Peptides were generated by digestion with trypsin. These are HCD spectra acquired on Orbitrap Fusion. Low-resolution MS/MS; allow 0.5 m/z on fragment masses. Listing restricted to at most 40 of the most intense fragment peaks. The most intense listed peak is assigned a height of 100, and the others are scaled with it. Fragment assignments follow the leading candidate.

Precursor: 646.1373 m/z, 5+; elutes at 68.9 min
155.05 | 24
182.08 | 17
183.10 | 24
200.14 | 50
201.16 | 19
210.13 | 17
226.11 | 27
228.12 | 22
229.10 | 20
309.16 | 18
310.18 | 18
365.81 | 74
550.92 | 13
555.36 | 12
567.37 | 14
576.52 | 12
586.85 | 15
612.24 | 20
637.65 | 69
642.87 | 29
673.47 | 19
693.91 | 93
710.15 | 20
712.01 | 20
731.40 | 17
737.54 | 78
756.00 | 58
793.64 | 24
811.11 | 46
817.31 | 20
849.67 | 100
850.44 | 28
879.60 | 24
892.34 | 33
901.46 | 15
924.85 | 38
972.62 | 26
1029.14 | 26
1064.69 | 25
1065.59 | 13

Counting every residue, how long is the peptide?
Number of residues: 31.

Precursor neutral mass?
Take the m/z, subtract 1.00728, multiply what remains by 5, and you get 3225.650 Da.

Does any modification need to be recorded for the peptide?
None.

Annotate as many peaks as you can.
673.47 y5 | 365.81 y6^2+ | 737.54 y14^2+ | 811.11 y15^2+ | 879.60 y16^2+ | 586.85 y16^3+ | 972.62 y18^2+ | 1029.14 y19^2+ | 1064.69 y20^2+ | 756.00 y21^3+ | 793.64 y22^3+ | 817.31 y23^3+ | 892.34 y26^3+ | 924.85 y27^3+ | 228.12 b2 | 555.36 y4-NH3 | 210.13 b2-H2O | 309.16 b3-H2O | 310.18 b3-NH3 | 200.14 a2 | 710.15 y20^3+ or b21^3+ | 849.67 y24^3+ or b9

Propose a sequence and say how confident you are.
1. QVVEPGAPALHAIADHFGANMIAADGTLQRR (99%)

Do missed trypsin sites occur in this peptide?
The count is 1, after R30.